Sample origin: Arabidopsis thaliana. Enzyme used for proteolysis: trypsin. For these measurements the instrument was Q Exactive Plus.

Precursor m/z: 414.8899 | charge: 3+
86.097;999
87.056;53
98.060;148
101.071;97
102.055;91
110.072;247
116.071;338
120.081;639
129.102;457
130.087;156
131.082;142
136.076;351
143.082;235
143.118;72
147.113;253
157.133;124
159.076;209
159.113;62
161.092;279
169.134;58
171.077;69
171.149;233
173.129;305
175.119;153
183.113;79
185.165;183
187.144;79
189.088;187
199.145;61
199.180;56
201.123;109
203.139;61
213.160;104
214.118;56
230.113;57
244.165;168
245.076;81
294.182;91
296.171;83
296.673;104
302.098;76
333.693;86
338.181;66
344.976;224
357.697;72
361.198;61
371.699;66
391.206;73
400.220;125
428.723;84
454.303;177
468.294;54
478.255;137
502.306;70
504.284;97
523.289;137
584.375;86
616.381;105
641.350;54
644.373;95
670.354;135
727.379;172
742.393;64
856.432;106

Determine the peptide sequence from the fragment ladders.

The precursor ion (m/z 414.8899, charge 3+) has a neutral mass of 1241.648 Da.

The y ions, taken from the C-terminus, build up from water plus a proton (19.018):
y1 147.113: +128.095 = K
y2 244.165: +97.052 = P
y3 391.206: +147.041 = M(+15.99)
y4 504.284: +113.078 = L/I
y5 641.350: +137.066 = H
y6 742.393: +101.043 = T
y7 856.432: +114.039 = N
Step from the last y ion to MH+: 386.22 = an open gap

So far the sequence reads {386.22}NTHLM[+15.9949]PK, with masses in place of the unread parts. Any L could be I.

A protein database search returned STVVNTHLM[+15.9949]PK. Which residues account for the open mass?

386.22 = STVV (calculated 386.217)
Its calculated mass is 1241.644 Da, and the precursor gives 1241.648.

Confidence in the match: near certain
Fragment annotation:
- 86.097: imm(L/I)
- 129.102: y(1)-H2O
- 161.092: a(2)
- 147.113: y(1)
- 110.072: imm(H)
- 189.088: b(2)
- 244.165: y(2)
- 130.087: y(1)-NH3
- 478.255: y(8) 2+
- 856.432: y(7)
- 504.284: y(4)
- 428.723: y(7) 2+
- 391.206: y(3)
- 171.077: b(2)-H2O
- 371.699: y(6) 2+
- 742.393: y(6)
- 641.350: y(5)
- 87.056: imm(N)